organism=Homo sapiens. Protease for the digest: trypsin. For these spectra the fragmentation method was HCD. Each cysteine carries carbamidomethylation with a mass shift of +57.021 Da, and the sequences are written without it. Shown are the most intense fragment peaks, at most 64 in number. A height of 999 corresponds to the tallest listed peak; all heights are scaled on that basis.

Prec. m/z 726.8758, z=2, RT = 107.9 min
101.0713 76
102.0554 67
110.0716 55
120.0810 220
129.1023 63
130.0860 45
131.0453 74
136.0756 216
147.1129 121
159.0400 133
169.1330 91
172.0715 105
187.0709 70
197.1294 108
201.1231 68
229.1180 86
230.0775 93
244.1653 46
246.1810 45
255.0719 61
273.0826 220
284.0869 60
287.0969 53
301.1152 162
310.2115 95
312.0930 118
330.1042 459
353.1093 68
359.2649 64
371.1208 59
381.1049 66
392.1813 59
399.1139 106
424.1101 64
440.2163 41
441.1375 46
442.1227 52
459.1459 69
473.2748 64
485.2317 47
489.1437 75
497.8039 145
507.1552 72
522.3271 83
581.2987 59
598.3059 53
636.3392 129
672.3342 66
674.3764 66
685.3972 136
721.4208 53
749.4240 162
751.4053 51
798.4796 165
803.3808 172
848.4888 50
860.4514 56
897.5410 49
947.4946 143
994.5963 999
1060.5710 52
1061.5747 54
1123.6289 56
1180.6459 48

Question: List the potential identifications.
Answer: (+43.01)-DNGEPVIYYLVK (99%)

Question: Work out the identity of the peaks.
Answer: 102.0554 [immonium E], 129.1023 [y1-H2O], 130.0860 [y1-NH3], 131.0453 [a1], 136.0756 [immonium Y], 147.1129 [y1], 159.0400 [b1], 169.1330 [int. PV-CO], 172.0715 [int. NG], 187.0709 [int. GE], 197.1294 [int. PV], 246.1810 [y2], 255.0719 [b2-H2O], 273.0826 [b2], 301.1152 [int. NGE], 310.2115 [int. PVI], 312.0930 [b3-H2O], 330.1042 [b3], 359.2649 [y3], 440.2163 [int. IYY], 441.1375 [b4-H2O], 442.1227 [b4-NH3], 459.1459 [b4], 473.2748 [int. PVIY], 497.8039 [y8^2+], 522.3271 [y4], 636.3392 [int. PVIYY], 685.3972 [y5], 749.4240 [int. PVIYYL], 798.4796 [y6], 897.5410 [y7], 994.5963 [y8], 1123.6289 [y9]

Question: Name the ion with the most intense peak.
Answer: What appears at m/z 994.5963 is y8, namely the last 8 residues (PVIYYLVK), charge 1+.

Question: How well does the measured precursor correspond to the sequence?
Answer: Since the calculated m/z is 726.8721, the error works out to +5.1 ppm.

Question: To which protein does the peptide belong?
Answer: Chromodomain-helicase-DNA-binding protein 8 (CHD8, Q9HCK8), residues 739 to 750.

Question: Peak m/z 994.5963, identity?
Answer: The peak at m/z 994.5963 is assigned to y8, which represents the last 8 residues (PVIYYLVK), charge 1+.